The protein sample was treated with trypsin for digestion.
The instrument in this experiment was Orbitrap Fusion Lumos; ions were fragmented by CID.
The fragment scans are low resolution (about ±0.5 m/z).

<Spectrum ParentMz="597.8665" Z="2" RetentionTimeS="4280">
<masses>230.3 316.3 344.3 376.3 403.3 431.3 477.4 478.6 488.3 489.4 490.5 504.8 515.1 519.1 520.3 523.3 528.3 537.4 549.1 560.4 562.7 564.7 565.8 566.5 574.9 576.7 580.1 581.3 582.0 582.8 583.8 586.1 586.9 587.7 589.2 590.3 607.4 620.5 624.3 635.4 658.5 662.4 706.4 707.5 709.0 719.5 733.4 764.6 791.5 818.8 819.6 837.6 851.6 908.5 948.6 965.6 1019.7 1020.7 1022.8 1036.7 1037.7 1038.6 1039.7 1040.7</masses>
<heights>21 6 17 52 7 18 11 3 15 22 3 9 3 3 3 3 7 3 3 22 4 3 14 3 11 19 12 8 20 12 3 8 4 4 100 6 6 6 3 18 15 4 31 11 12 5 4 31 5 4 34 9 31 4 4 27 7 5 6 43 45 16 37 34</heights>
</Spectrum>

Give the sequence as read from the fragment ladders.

The precursor at m/z 597.8665 with charge 2+ has a neutral mass of 1193.718 Da.

From the C-terminus, the y series, with water plus one proton (19.018) as its origin:
y1 376.3: +357.3 = K(+229.16)
y2 489.4: +113.1 = L/I
y3 560.4: +71.0 = A
y4 707.5: +147.1 = F
y5 764.6: +57.1 = G
y6 851.6: +87.0 = S
Beyond the last y ion, up to the whole peptide (MH+): 343.1 = N with the terminal +229.16

b ladder as read from the N-terminus, with a proton (1.007) as the base:
b1 344.3: +343.3 = N with the terminal +229.16
b2 431.3: +87.0 = S
b3 488.3: +57.0 = G
b4 635.4: +147.1 = F
b5 706.4: +71.0 = A
b6 819.6: +113.2 = L/I
How far from the last b ion to MH+ minus water? 357.1 = K(+229.16)

(+229.16)-NSGFALK(+229.16) is the matched peptide, and its calculated mass is 1193.717 Da. Note that the steps do not separate L from I.

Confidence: confident, 99%
Matched peaks: 316.3 -> a1; 344.3 -> b1; 376.3 -> y1; 403.3 -> a2; 431.3 -> b2; 488.3 -> b3; 489.4 -> y2; 490.5 -> y2 M+1; 560.4 -> y3; 589.2 -> precursor-H2O^2+; 607.4 -> a4; 635.4 -> b4; 706.4 -> b5; 707.5 -> y4; 764.6 -> y5; 791.5 -> a6; 819.6 -> b6; 851.6 -> y6